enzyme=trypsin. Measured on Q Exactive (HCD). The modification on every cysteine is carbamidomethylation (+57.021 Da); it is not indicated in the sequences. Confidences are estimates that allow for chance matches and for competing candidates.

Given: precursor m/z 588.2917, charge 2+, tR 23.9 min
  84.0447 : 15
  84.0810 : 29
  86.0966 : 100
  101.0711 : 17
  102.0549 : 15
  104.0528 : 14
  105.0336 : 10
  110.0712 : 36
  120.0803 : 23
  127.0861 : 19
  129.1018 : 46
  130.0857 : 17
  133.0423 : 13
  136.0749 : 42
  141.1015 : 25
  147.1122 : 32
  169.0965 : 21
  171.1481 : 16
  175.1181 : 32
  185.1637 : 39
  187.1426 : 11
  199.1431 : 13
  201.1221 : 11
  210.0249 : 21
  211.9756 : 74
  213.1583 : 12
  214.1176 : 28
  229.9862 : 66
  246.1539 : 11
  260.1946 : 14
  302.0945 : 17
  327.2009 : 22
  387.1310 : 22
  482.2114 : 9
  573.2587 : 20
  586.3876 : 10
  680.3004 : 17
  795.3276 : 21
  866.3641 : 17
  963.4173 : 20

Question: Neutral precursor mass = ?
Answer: The value is 1174.569 Da, the product of (m/z − 1.00728) and 2.

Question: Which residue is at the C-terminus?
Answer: That is arginine (R).

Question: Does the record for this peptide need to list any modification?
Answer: Affirmative: deamidation on N5.

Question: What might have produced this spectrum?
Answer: VLPAN[+0.9840]SMAESR
Probability: 0.99

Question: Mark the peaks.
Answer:
y1 +R	175.1181
y6	680.3004
y7 +N[+0.9840]	795.3276
y8 +A	866.3641
y9 +P	963.4173
y9^2+	482.2114
b2 +VL	213.1583
a2	185.1637
Imm-E-18	84.0447
Imm-L/I	86.0966
Imm-E	102.0549
Imm-M	104.0528

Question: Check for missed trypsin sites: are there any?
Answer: Zero missed sites.

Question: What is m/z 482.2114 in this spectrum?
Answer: The ion observed at m/z 482.2114 is y9^2+. It represents the last 9 residues (PANSMAESR), charge 2+.